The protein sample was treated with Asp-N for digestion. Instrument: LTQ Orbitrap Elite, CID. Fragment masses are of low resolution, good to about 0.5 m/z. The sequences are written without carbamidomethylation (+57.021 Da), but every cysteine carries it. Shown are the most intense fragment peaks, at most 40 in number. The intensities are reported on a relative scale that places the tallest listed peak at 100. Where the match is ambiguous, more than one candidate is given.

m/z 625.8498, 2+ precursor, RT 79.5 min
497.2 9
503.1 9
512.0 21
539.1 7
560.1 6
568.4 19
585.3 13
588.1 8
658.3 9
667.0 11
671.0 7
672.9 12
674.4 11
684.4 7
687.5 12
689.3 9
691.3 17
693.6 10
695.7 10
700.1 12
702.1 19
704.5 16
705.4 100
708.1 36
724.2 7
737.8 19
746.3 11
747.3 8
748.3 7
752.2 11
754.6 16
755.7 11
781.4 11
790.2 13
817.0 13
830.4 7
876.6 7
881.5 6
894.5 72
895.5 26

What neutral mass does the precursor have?
M = (m/z − 1.00728) × 2 = 1249.685 Da.

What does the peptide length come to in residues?
11 residues in total.

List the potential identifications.
DLKPLVLMGHQ (99%)

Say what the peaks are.
585.3 y5; 684.4 y6 +V; 894.5 y8 +PL; 512.0 y9++ +K; 876.6 y8-H2O; 895.5 y8 isotope